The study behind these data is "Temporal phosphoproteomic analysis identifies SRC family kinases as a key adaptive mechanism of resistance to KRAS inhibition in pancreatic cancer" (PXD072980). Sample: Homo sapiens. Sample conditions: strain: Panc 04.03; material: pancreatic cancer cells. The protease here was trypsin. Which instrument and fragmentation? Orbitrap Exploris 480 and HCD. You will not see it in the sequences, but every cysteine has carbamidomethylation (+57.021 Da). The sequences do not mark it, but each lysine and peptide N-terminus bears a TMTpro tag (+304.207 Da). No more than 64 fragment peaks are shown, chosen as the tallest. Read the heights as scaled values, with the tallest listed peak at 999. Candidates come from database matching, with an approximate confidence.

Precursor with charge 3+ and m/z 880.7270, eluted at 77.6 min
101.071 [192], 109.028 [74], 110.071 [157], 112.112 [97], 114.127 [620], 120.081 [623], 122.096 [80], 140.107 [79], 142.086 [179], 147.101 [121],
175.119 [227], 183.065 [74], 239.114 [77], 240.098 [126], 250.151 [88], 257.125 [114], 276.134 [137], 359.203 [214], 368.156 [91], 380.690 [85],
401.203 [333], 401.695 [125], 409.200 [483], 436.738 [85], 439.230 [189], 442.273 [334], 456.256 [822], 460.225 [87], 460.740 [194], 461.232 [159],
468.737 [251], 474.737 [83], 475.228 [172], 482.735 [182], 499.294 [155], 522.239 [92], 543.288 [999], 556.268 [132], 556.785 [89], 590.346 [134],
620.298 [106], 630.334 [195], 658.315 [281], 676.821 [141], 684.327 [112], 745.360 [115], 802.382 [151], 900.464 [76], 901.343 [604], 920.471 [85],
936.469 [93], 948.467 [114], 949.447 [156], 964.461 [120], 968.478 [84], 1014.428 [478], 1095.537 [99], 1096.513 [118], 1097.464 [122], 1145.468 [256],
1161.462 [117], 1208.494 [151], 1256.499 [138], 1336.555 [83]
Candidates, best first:
* HGM[Oxidation]NGFFQQQMIY[Phospho]DSPPSR (prob. 0.99)
Calculated monoisotopic mass: 2639.1623 Da; Precursor mass error: -1.2 ppm; Share of listed intensity explained: 59%; Cleavages seen: 16 of 18; Protein match: GRB2-associated-binding protein 1 (GAB1, Q13480); Location: 230-248; Protein's organism: Homo sapiens; Residues whose order the peaks leave open: M3-N4, P17-S18
Peak labels: 175.119 (y(1) +R); 359.203 (y(3) +PS); 456.256 (y(4) +P); 543.288 (y(5) +S); 658.315 (y(6) +D); 901.343 (y(7) +Y[Phospho]); 1014.428 (y(8) +I); 1145.468 (y(9) +M); 442.273 (b(1) +H); 499.294 (b(2) +G); 250.151 (b(2)^2+); 380.690 (b(4)^2+ +M[Oxidation]N); 409.200 (b(5)^2+ +G); 964.461 (b(6) +F); 482.735 (b(6)^2+); 556.268 (b(7)^2+ +F); 620.298 (b(8)^2+ +Q); 684.327 (b(9)^2+ +Q); 439.230 (y(4)-NH3); 1256.499 (y(10)-NH3); 900.464 (b(6)-CH4SO); 936.469 (a(6)); 257.125 (internal-QQ); 276.134 (internal-FQ); 101.071 (imm. Q); 110.071 (imm. H); 120.081 (imm. F)